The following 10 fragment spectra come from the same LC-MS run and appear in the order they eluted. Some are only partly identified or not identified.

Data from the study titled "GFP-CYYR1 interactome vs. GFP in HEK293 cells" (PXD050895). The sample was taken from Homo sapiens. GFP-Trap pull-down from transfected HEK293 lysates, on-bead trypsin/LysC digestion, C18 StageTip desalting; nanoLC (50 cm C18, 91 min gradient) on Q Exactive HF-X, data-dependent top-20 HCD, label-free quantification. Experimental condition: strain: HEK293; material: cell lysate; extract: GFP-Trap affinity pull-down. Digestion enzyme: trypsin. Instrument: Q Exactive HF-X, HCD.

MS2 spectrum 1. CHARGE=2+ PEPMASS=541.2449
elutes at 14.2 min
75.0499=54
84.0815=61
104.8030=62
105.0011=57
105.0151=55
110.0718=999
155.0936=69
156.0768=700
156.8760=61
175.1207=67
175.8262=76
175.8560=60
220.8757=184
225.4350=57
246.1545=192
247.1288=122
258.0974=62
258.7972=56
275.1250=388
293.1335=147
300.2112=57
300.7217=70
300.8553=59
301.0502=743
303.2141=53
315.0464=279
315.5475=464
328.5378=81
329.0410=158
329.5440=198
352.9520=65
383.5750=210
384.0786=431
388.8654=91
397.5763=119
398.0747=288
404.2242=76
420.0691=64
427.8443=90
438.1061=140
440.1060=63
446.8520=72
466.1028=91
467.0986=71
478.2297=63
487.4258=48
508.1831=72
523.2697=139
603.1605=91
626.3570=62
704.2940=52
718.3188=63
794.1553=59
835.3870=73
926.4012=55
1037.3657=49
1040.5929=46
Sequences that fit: unknown
Precursor neutral mass: 1080.475 Da

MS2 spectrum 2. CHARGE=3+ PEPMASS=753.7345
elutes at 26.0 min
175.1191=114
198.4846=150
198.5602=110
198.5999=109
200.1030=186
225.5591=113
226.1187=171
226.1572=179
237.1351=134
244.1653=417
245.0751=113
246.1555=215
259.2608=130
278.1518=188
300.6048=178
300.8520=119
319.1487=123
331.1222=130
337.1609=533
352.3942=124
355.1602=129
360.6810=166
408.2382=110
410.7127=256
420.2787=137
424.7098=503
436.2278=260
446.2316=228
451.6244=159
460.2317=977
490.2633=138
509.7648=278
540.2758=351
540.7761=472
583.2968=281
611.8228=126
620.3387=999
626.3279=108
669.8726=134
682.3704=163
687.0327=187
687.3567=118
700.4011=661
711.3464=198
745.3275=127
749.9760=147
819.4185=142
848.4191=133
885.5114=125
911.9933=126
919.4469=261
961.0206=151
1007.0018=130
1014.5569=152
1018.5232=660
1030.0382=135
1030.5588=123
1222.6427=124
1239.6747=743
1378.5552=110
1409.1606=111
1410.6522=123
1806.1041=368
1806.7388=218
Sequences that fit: not identified
Precursor neutral mass: 2258.182 Da
Some peaks fit a peptide that may have been co-isolated: AQHVFQHAVPQEGKPITNQK (3+), giving 200.1030 b2 | 337.1609 b3 | 436.2278 b4 | 490.2633 y4 | 583.2968 b5 | 700.4011 y6 | 848.4191 b7 | 885.5114 y8 | 919.4469 b8 | 1014.5569 y9 | 1018.5232 b9 | 1239.6747 y11

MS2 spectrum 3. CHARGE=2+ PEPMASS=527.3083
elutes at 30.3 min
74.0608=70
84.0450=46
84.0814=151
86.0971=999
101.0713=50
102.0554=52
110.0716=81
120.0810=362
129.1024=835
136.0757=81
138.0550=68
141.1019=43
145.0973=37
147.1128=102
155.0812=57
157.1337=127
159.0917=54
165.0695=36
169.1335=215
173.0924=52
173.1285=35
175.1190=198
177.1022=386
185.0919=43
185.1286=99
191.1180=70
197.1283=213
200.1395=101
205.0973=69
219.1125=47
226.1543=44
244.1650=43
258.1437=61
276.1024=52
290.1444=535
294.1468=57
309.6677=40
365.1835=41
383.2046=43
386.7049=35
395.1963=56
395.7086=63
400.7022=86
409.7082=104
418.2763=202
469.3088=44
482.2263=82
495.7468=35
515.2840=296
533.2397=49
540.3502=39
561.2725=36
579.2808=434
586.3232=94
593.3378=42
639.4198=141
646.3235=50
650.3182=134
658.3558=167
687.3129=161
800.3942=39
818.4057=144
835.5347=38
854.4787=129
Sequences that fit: {"AKPVPWVEK": 0.30}
Precursor neutral mass: 1052.602 Da
Fragment assignments: 84.0450 imm. E-H2O | 84.0814 imm. K-NH3 | 102.0554 imm. E | 129.1024 y1-H2O | 147.1128 y1 | 159.0917 imm. W | 200.1395 b2 | 258.1437 y2-H2O | 658.3558 y5 | 854.4787 y7
Another precursor seems to contribute: M(+15.99)QKEITALAPSTM(+15.99)K (3+), giving 276.1024 b2 | 294.1468 y2 | 395.1963 y3 | 482.2263 y4 | 533.2397 b4 | 579.2808 y5 | 646.3235 b5 | 650.3182 y6 | 818.4057 b7

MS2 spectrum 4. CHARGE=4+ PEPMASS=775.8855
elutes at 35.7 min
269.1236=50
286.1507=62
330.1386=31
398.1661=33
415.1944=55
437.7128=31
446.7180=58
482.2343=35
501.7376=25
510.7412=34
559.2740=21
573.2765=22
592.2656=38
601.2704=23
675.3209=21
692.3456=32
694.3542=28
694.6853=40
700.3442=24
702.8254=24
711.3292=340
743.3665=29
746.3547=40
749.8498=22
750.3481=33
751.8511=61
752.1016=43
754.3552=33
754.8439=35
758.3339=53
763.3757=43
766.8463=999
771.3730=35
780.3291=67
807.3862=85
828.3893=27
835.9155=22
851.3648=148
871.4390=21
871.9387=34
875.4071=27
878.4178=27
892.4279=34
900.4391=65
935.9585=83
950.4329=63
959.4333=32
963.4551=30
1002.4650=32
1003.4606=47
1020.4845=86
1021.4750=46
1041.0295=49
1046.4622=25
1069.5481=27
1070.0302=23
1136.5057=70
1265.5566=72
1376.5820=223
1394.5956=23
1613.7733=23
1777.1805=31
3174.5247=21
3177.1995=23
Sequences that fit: not identified
Precursor neutral mass: 3099.513 Da

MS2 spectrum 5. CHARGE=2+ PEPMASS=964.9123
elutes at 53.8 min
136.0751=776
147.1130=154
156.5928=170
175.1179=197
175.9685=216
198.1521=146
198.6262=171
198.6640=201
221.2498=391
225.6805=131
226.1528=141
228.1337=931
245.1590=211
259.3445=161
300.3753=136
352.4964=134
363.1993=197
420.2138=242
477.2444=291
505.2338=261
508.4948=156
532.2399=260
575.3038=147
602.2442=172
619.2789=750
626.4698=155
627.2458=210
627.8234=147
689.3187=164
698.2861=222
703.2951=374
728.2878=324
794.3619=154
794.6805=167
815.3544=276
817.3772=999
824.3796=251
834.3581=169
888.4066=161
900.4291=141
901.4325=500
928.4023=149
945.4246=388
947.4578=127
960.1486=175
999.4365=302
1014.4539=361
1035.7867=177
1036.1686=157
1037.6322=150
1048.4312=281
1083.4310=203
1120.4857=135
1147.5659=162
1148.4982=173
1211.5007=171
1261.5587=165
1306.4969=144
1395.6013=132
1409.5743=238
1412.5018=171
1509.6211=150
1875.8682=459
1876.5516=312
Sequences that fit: none found
Precursor neutral mass: 1927.810 Da

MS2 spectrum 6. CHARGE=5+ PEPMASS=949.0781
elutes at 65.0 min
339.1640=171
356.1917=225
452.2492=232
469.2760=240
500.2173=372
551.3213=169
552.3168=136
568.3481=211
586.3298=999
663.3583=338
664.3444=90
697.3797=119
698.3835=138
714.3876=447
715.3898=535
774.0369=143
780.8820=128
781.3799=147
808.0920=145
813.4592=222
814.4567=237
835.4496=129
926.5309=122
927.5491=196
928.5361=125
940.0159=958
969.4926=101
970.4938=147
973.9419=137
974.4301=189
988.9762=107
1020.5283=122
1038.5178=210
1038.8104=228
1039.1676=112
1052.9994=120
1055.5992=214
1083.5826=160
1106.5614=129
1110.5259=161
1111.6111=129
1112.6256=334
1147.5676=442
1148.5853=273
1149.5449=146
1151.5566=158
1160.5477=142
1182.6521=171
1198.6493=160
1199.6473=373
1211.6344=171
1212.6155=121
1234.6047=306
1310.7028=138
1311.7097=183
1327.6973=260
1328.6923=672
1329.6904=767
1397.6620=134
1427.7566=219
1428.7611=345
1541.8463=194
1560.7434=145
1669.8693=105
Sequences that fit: no confident match
Precursor neutral mass: 4740.354 Da

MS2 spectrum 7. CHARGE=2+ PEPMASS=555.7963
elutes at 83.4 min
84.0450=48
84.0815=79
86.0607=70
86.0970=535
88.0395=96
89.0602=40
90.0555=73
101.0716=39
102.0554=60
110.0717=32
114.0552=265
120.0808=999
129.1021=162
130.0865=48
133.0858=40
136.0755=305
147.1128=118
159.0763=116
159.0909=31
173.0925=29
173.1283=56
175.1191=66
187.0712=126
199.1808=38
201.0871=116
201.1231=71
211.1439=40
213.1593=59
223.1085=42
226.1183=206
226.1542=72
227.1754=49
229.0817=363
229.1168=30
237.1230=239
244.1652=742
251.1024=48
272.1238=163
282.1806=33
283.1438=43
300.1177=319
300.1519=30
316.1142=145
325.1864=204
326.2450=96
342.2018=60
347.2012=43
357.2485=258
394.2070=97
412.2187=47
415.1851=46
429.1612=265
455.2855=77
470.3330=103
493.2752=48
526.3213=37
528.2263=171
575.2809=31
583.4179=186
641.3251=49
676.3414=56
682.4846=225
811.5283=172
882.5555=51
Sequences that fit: none found
Precursor neutral mass: 1109.578 Da

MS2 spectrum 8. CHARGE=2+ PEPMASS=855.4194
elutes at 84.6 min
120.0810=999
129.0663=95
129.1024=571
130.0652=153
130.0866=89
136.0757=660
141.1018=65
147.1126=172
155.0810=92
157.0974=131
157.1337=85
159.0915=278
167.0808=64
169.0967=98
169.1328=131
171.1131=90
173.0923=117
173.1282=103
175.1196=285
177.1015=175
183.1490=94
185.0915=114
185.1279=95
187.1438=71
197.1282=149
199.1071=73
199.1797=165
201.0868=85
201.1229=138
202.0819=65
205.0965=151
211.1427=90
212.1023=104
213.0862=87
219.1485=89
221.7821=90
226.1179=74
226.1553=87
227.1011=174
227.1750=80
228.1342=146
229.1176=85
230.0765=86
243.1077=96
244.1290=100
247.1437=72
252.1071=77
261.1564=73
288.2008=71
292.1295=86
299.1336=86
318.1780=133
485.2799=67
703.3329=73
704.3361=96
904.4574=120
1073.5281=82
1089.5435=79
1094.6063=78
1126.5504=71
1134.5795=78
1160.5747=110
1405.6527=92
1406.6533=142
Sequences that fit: no confident match
Precursor neutral mass: 1708.824 Da

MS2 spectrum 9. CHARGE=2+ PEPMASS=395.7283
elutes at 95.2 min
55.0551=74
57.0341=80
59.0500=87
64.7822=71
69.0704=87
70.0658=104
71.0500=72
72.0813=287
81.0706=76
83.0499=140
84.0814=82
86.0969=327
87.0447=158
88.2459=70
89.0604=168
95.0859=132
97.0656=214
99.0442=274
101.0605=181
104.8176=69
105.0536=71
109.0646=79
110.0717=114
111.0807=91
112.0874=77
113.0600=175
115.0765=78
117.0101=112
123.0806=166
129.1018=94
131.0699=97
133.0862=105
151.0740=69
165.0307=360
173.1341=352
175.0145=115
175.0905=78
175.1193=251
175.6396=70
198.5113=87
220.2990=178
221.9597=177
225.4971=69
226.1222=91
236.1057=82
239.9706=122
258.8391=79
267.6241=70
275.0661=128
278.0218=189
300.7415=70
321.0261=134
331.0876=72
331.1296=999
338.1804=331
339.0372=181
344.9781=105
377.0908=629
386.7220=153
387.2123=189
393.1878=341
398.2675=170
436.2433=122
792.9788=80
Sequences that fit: no peptide assigned
Precursor neutral mass: 789.442 Da

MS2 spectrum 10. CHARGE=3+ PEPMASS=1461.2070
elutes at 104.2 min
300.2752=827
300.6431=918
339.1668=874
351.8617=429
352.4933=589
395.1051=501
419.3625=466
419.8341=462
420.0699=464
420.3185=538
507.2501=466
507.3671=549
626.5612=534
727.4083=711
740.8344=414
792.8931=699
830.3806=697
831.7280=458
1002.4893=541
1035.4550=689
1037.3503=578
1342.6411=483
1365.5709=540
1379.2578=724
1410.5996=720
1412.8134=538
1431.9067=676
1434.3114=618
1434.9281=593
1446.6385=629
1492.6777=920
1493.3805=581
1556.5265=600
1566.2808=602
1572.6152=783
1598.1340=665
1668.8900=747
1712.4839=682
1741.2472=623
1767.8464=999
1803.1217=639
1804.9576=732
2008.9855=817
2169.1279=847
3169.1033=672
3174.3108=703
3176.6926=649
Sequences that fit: no reliable match
Precursor neutral mass: 4380.599 Da